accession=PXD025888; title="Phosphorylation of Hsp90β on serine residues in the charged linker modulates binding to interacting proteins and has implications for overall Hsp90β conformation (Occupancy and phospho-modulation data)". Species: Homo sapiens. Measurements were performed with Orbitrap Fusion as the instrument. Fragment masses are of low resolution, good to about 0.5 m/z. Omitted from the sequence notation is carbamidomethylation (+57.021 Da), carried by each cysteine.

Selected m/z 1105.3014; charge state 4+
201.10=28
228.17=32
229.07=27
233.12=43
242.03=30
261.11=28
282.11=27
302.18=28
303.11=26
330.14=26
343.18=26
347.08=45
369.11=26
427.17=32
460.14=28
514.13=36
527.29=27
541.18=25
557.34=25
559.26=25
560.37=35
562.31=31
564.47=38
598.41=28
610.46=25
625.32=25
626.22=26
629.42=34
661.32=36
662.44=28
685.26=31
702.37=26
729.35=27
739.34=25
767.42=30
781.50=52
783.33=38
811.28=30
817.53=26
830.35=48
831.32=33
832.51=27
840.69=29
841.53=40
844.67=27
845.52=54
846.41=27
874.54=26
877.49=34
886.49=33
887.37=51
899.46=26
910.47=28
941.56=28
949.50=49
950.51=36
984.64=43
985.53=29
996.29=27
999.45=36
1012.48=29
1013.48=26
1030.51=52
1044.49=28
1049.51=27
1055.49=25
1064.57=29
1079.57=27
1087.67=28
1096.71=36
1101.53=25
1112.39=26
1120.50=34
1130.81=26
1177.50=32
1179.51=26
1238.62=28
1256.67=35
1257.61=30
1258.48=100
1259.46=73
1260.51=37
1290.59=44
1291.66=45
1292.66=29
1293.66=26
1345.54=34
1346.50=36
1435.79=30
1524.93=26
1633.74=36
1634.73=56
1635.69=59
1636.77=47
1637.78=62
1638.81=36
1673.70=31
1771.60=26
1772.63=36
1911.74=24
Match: unidentified
Precursor neutral mass: 4417.176 Da